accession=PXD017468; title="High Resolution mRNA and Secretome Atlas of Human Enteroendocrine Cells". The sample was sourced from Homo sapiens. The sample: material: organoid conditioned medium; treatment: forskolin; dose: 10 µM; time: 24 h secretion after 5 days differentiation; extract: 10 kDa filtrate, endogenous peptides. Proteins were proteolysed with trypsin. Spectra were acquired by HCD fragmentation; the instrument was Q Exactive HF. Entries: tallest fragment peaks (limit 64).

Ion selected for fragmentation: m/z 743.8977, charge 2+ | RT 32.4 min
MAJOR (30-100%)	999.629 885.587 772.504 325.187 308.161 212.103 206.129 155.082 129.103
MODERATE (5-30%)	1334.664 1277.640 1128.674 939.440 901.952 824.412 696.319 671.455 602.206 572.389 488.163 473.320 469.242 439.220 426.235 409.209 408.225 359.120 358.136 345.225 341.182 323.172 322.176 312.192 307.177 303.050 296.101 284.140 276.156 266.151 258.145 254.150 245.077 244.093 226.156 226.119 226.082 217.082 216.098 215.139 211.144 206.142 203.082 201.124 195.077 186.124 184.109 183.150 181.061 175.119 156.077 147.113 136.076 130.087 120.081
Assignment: DENENITVVKGIR [very strong]
Chemical formula: C62H107N19O23 | Calculated mass: 1485.7787 Da | Error: +1.4 ppm | Intensity explained: 33% | Protein: MICOS complex subunit MIC19 (CHCHD3, Q9NX63) | Protein's organism: Homo sapiens
Annotated peaks: y1 175.119 | y3 345.225 | y4 473.320 | y5 572.389 | y6 671.455 | y7 772.504 | y8 885.587 | y9 999.629 | y10 1128.674 | b2 245.077 | b3 359.120 | b4 488.163 | b5 602.206 | a2 217.082 | internal NEN 358.136